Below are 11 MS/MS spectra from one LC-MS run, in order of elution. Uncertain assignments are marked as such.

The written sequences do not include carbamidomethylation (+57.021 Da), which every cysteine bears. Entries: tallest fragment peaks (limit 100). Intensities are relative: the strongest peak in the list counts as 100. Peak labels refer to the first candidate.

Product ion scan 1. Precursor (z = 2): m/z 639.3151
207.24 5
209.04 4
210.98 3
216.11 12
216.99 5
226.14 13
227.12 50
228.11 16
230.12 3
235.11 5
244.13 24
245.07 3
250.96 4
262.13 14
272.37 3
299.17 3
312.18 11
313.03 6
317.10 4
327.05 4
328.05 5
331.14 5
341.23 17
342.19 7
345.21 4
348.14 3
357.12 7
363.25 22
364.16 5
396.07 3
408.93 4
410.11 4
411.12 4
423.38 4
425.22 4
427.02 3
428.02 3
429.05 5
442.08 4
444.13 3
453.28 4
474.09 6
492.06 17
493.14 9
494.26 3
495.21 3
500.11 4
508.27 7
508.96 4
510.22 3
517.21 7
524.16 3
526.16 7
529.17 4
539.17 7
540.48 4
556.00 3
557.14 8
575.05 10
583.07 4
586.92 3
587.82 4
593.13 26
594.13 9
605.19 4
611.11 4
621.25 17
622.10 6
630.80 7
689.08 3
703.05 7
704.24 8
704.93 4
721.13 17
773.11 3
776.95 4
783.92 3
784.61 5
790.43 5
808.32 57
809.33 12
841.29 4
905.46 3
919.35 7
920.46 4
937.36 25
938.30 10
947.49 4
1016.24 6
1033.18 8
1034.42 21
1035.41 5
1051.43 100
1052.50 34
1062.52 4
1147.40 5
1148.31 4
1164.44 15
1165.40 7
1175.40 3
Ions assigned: 262.13: y2 | 363.25: y3 | 492.06: y4 | 593.13: y5 | 808.32: y7 | 937.36: y8 | 1051.43: y9 | 1164.44: y10 | 227.12: b2 | 341.23: b3 | 244.13: y2-H2O | 704.24: y6-NH3 | 919.35: y8-H2O | 1034.42: y9-NH3 | 209.04: b2-H2O | 453.28: b4-NH3 | 539.17: b5-H2O | 364.16: y3 isotope | 594.13: y5 isotope | 809.33: y7 isotope | 920.46: y8-H2O isotope | 938.30: y8 isotope | 1035.41: y9-NH3 isotope | 1052.50: y9 isotope | 1165.40: y10 isotope
Candidate: LLNQ(deam)SQTETDK
Posterior probability: 95%
Close rivals: LLN(deam)QSQTETDK, probability 5%
Localization is not certain.
PTMs: deamidation on Q4 | Calculated mass: 1276.6147 Da | Matched intensity: 56% | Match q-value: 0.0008 | Measured neutral mass: 1276.616 Da | Stretches of unproven order: S5-Q6, D10-K11

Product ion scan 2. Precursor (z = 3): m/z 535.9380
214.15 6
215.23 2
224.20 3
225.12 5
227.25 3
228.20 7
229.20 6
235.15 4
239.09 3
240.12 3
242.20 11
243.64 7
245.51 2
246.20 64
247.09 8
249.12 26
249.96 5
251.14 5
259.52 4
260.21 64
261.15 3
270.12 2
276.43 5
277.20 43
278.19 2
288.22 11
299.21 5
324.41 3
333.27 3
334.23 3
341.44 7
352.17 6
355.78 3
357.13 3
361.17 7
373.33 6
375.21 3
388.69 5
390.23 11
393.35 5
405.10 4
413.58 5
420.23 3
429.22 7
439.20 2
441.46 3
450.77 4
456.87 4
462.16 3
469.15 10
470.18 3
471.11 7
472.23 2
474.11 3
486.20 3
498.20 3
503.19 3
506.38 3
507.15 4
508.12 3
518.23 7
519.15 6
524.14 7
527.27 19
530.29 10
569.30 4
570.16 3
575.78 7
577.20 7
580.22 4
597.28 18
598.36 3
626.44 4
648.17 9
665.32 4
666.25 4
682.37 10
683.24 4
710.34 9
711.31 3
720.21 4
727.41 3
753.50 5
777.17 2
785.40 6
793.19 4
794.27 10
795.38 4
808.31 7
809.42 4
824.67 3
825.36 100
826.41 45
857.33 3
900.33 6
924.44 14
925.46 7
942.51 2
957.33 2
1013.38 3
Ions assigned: 246.20: y2 | 375.21: y3 | 577.20: y5 | 648.17: y6 | 785.40: y7 | 900.33: y8 | 242.20: b2 | 530.29: precursor-H2O+++
Candidate: QIITHLN(deam)HASDEAR
Posterior probability: 99%
Close rivals: -
PTMs: deamidation on N7 | Calculated mass: 1604.7907 Da | Matched intensity: 14% | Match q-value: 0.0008 | Measured neutral mass: 1604.792 Da | Stretches of unproven order: Q1-I2, I3-L6, S10-D11, A13-R14

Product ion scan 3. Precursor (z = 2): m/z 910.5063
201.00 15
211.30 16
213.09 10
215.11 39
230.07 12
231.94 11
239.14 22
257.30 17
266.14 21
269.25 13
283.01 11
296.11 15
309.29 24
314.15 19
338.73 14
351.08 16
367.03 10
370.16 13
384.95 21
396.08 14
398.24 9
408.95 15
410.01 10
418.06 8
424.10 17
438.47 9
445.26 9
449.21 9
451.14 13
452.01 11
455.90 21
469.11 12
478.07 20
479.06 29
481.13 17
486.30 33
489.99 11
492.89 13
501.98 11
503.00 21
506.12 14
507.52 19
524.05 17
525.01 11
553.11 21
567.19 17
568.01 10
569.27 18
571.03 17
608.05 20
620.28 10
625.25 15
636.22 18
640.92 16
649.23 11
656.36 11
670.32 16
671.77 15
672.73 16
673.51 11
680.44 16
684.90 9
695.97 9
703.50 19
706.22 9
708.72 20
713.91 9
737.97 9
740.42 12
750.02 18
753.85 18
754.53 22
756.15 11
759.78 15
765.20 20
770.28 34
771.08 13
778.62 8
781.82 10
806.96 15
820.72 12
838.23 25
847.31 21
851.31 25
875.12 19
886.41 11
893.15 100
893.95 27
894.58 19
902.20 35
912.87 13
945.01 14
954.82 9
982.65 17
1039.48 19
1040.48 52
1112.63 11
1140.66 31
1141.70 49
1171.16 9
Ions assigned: 486.30: y3 | 770.28: y6 | 982.65: y8 | 1039.48: y9 | 1140.66: y10 | 703.50: y12++ | 215.11: b2 | 314.15: b3 | 680.44: b6 | 296.11: b3-H2O | 771.08: y6 isotope
Candidate: TLVTHQTGPDGQVIK(but)R
Posterior probability: 90%
Close rivals: -
PTMs: butyrylation on K15 | Calculated mass: 1818.9952 Da | Matched intensity: 15% | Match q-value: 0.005 | Measured neutral mass: 1818.998 Da | Stretches of unproven order: T1-L2, H5-Q6, P9-D10, G11-V13, I14-R16

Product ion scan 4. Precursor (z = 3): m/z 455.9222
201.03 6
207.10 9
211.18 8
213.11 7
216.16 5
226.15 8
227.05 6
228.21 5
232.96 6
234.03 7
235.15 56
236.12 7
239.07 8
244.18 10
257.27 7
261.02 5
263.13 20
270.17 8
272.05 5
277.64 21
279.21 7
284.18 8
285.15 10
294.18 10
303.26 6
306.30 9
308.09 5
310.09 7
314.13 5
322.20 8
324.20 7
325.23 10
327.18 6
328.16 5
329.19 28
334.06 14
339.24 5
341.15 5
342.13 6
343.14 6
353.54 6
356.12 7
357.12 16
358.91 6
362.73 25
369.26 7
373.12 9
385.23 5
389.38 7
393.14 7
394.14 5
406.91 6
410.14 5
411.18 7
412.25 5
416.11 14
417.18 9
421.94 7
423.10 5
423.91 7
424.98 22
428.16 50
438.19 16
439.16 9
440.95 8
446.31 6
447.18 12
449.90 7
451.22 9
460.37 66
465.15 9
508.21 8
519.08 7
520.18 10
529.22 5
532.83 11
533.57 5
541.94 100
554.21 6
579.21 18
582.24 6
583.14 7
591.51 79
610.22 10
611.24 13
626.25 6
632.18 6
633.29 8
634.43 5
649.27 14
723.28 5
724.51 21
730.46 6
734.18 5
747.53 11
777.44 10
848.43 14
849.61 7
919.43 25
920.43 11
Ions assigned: 294.18: y2 | 465.15: y5 | 579.21: y6 | 777.44: y7 | 848.43: y8 | 424.98: y8++ | 919.43: y9 | 460.37: y9++ | 541.94: y10++ | 591.51: y11++ | 284.18: b3 | 451.22: b8++ | 508.21: b10++ | 610.22: b12++ | 334.06: y3-NH3 | 447.18: b4 or y5-H2O | 849.61: y8 isotope | 920.43: y9 isotope
Candidate: AIVYAAK(but)NGGGFK
Posterior probability: 40%
Close rivals: -
Measured neutral mass: 1364.745 Da

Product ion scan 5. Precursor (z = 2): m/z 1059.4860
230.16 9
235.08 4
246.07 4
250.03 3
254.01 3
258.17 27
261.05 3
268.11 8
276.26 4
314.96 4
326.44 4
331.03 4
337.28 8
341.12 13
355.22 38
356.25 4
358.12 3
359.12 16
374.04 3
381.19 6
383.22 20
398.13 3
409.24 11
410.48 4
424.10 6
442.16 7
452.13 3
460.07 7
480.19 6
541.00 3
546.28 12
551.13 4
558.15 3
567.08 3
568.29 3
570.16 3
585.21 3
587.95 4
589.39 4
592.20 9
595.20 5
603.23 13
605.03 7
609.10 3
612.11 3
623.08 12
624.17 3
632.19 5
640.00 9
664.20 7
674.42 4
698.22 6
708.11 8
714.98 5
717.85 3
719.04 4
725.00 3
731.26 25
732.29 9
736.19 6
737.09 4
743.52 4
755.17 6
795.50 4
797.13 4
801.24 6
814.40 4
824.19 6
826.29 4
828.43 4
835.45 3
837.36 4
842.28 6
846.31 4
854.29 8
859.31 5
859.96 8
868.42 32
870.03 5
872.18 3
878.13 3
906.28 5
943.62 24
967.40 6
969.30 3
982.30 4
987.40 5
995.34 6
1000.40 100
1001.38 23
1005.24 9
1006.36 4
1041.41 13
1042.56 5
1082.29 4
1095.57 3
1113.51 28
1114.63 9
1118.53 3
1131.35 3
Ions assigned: 246.07: y2 | 409.24: y3 | 546.28: y4 | 603.23: y5 | 674.42: y6 | 731.26: y7 | 846.31: y8 | 943.62: y9 | 1000.40: y10 | 1113.51: y11 | 868.42: y16++ | 254.01: b3 | 383.22: b4 | 480.19: b5 | 640.00: b6 | 842.28: b8 | 1005.24: b9 | 1118.53: b10 | 1095.57: y11-H2O | 824.19: b8-H2O | 987.40: b9-H2O | 355.22: a4 | 452.13: a5 | 732.29: y7 isotope | 1001.38: y10 isotope | 1006.36: b9 isotope | 1114.63: y11 isotope
Candidate: VD(-h2o)GEPCTTYIGPDGAGHYVK
Posterior probability: 70%
Close rivals: VDGE(-h2o)PCTTYIGPDGAGHYVK, probability 15%
Localization is not certain.
Measured neutral mass: 2116.957 Da

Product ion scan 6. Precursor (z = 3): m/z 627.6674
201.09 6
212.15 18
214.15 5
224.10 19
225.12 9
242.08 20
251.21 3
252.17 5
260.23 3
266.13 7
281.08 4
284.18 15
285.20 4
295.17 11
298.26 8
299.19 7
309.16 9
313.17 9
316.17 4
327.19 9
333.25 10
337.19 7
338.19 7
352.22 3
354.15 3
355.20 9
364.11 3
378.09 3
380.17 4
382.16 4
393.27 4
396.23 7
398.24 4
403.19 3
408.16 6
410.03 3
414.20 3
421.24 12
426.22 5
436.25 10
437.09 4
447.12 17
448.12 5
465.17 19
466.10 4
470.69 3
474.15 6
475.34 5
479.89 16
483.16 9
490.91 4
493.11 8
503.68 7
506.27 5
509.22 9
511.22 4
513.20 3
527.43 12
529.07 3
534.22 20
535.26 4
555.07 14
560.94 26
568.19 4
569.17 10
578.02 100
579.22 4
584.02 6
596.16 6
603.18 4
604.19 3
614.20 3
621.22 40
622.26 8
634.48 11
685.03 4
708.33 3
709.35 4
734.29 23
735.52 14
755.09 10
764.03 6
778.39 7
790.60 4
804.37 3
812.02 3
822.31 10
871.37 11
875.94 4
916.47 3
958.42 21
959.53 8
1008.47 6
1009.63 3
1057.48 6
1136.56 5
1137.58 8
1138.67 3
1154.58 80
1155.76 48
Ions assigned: 333.25: y2 | 447.12: y3 | 224.10: y3++ | 534.22: y4 | 621.22: y5 | 734.29: y6 | 871.37: y7 | 436.25: y7++ | 958.42: y8 | 479.89: y8++ | 1057.48: y9 | 1154.58: y10 | 578.02: y10++ | 634.48: y11++ | 764.03: y14++ | 560.94: y16+++ | 201.09: b2 | 284.18: b3 | 355.20: b4 | 513.20: b6 | 614.20: b7 | 755.09: y14-H2O++ | 266.13: b3-H2O | 327.19: a4 | 448.12: y3 isotope | 535.26: y4 isotope | 622.26: y5 isotope | 959.53: y8 isotope | 1155.76: y10 isotope
Candidate: IST(-h2o)AGTTIPVSHISSNWK
Posterior probability: 75%
Close rivals: IS(-h2o)TAGTTIPVSHISSNWK, probability 10%
Localization is not certain.
Measured neutral mass: 1879.980 Da

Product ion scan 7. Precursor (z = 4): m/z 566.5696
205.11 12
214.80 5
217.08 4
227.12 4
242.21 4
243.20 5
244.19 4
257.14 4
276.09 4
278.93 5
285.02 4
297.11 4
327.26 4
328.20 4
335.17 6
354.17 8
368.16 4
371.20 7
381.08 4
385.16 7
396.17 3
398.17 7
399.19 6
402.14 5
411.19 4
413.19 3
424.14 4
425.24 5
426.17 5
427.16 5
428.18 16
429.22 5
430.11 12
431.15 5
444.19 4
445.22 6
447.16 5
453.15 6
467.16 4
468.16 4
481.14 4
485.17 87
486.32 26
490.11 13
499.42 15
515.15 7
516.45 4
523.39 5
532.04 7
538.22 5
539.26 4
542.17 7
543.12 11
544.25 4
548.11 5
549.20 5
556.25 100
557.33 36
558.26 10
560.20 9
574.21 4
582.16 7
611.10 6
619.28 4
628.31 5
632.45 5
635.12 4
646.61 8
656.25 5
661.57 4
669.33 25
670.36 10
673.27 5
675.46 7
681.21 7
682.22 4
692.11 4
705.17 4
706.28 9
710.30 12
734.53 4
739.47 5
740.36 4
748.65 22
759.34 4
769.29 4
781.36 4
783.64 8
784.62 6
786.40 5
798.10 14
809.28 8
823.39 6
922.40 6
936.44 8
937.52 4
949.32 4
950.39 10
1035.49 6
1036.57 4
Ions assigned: 371.20: y3 | 428.18: y4 | 485.17: y5 | 556.25: y6 | 669.33: y7 | 706.28: y23+++ | 205.11: b2 | 276.09: b3 | 447.16: b5 | 560.20: b6 | 673.27: b7 | 786.40: b8 | 748.65: b16++ | 798.10: b17++ | 430.11: b5-NH3 | 543.12: b6-NH3 | 486.32: y5 isotope | 544.25: b6-NH3 isotope | 557.33: y6 isotope | 670.36: y7 isotope
Candidate: FGAGNILLKPASEGT(-h2o)GVIAGGPVR
Posterior probability: 50%
Close rivals: FGAGNILLKPAS(-h2o)EGTGVIAGGPVR, probability 20%; FGAGNILLKPASE(-h2o)GTGVIAGGPVR, probability 20%
Localization is not certain.
Measured neutral mass: 2262.249 Da

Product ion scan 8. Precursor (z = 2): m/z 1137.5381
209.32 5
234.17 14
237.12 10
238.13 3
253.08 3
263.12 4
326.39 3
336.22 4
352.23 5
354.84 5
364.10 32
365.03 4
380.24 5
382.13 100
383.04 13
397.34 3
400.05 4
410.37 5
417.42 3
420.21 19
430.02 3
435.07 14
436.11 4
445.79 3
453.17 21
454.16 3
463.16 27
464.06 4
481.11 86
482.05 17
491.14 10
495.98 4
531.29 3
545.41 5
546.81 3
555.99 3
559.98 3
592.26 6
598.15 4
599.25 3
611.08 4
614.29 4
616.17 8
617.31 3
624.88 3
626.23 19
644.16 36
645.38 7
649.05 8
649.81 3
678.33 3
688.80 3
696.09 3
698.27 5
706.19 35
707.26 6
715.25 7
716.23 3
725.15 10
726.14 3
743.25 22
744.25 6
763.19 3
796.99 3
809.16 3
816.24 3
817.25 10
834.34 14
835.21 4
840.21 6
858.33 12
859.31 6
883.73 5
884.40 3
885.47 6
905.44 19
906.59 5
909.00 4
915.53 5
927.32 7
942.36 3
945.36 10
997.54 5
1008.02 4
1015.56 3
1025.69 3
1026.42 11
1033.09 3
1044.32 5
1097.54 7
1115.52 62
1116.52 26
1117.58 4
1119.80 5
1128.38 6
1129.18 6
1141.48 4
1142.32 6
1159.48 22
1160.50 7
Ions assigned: 234.17: y2 | 420.21: y3 | 491.14: y4 | 592.26: y5 | 706.19: y7 | 834.34: y8 | 905.44: y9 | 1115.52: y11 | 382.13: b3 | 481.11: b4 | 644.16: b5 | 743.25: b6 | 858.33: b7 | 945.36: b8 | 1044.32: b9 | 1159.48: b10 | 817.25: y8-NH3 | 1097.54: y11-H2O | 364.10: b3-H2O | 463.16: b4-H2O | 626.23: b5-H2O | 725.15: b6-H2O | 840.21: b7-H2O | 927.32: b8-H2O | 1026.42: b9-H2O | 1141.48: b10-H2O | 453.17: a4 | 616.17: a5 | 715.25: a6 | 365.03: b3-H2O isotope | 383.04: b3 isotope | 464.06: b4-H2O isotope | 482.05: b4 isotope | 707.26: y7 isotope | 726.14: b6-H2O isotope | 744.25: b6 isotope | 835.21: y8 isotope | 859.31: b7 isotope | 906.59: y9 isotope | 1116.52: y11 isotope | 1160.50: b10 isotope
Candidate: EDHVYVN(deam)SVDPLAQGGTAWSK
Posterior probability: 98%
Close rivals: -
PTMs: deamidation on N7 | Calculated mass: 2273.0600 Da | Matched intensity: 75% | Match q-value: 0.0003 | Measured neutral mass: 2273.062 Da | Stretches of unproven order: E1-H3, P11-L12, S20-K21

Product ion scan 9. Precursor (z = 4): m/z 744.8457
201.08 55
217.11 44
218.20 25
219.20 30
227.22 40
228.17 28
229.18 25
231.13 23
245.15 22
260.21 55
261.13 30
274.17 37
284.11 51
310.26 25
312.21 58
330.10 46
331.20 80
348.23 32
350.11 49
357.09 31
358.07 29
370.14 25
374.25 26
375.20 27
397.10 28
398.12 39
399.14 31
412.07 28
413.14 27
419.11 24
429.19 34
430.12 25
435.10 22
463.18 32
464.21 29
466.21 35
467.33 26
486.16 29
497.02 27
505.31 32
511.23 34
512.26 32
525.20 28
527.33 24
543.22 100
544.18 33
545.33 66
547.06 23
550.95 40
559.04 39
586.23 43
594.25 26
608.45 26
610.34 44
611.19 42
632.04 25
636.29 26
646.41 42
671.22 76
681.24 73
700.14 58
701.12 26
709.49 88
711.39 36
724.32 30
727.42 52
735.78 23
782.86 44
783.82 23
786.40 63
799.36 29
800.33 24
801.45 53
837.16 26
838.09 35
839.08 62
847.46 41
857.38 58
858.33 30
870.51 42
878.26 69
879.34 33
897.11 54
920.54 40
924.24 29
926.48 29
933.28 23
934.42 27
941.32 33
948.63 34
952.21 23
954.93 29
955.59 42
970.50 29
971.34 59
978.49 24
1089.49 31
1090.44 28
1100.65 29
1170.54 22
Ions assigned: 260.21: y2 | 331.20: y3 | 543.22: y5 | 671.22: y6 | 786.40: y7 | 857.38: y8 | 971.34: y9 | 486.16: y9++ | 1100.65: y10 | 608.45: y11++ | 709.49: y13++ | 782.86: y14++ | 847.46: y15++ | 897.11: y16++ | 970.50: y17++ | 201.08: b2 | 330.10: b3 | 924.24: b8 | 525.20: y5-H2O | 544.18: y5 isotope | 858.33: y8 isotope
Candidate: LSEMNPDHIFVQ(deam)FSDDENADKPDALK
Posterior probability: 95%
Close rivals: -
PTMs: deamidation on Q12 | Calculated mass: 2975.3495 Da | Matched intensity: 28% | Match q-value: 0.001 | Measured neutral mass: 2975.354 Da | Stretches of unproven order: L1-S2, M4-H8, S14-D15, P22-D23, L25-K26

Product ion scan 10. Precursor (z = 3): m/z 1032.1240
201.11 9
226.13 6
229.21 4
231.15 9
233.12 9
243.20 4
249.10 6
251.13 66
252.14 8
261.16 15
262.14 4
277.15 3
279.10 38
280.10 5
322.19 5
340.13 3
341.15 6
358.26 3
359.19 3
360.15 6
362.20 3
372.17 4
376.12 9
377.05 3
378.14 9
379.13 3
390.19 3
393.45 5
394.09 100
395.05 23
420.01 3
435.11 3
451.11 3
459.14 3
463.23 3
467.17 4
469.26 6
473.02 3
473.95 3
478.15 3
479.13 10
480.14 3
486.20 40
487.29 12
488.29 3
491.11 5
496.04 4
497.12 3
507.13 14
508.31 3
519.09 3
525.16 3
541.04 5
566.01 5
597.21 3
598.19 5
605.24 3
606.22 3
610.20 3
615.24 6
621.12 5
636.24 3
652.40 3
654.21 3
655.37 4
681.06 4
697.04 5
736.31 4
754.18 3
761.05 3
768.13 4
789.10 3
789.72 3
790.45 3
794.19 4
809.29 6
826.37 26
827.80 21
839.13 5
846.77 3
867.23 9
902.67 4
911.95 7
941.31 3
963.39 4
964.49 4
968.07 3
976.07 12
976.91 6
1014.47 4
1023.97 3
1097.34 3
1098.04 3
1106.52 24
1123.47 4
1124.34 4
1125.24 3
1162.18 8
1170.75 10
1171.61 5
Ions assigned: 261.16: y2 | 486.20: y4 | 615.24: y5 | 826.37: y7 | 963.39: y8 | 1123.47: y9 | 976.07: y16++ | 1170.75: y19++ | 279.10: b2 | 394.09: b3 | 507.13: b4 | 654.21: b5 | 378.14: b6++ | 372.17: y3-NH3 | 376.12: b3-H2O | 251.13: a2 | 479.13: a4 | 377.05: b3-H2O isotope | 395.05: b3 isotope | 487.29: y4 isotope | 508.31: b4 isotope | 1124.34: y9 isotope
Candidate: DYDIFTEFIEEN(deam)GHIFCHPNEPQNK
Posterior probability: 80%
Close rivals: DYDIFTEFIEENGHIFCHPN(deam)EPQNK, probability 10%
Localization is not certain.
Measured neutral mass: 3093.350 Da

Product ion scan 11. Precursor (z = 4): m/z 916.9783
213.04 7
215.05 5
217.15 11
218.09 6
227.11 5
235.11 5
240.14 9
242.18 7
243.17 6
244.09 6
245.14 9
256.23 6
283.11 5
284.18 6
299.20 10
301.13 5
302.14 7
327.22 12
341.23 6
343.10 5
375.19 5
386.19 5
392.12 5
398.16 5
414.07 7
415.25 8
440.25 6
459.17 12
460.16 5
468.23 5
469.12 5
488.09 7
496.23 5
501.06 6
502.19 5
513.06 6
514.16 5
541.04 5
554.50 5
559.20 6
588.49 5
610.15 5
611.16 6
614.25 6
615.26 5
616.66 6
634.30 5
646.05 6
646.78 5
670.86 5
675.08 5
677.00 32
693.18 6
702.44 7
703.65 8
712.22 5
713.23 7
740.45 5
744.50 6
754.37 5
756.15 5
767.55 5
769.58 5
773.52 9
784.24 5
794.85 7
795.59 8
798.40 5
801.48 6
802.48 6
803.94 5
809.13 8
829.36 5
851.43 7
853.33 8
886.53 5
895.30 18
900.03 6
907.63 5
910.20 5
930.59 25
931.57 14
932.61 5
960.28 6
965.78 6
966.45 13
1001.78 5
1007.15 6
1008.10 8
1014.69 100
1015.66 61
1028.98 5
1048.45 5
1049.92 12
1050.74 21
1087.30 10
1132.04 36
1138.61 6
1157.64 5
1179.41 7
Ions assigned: 459.17: y3 | 702.44: y5 | 895.30: y15++ | 930.59: y16++ | 966.45: y17++ | 1014.69: y18++ | 677.00: y18+++ | 1049.92: y19++ | 1132.04: y20++ | 809.13: y21+++ | 301.13: b4 | 740.45: b8
Candidate: GGGEIVNLLGNGSAYYAPAASLTEMVEAILKDQRR picked at isotope +1
Posterior probability: 90%
Close rivals: GGGEIVNLLGN(deam)GSAYYAPAASLTEMVEAILKDQRR, probability 10%
The extra dalton could be deamidation or an isotope peak.
PTMs: none | Calculated mass: 3662.8726 Da | Matched intensity: 31% | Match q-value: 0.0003 | Measured neutral mass: 3663.884 Da (M+1 peak) | Stretches of unproven order: G1-E4, I5-L8, L9-A14, S21-L30, K31-D32, Q33-R35

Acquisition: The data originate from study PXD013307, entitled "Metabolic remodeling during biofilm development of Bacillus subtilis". In terms of species, the sample is from Bacillus subtilis subsp. subtilis NCIB 3610 = ATCC 6051 = DSM 10. Proteins were digested with trypsin. Fragmentation method: HCD. Fragment tolerance: 0.5 m/z.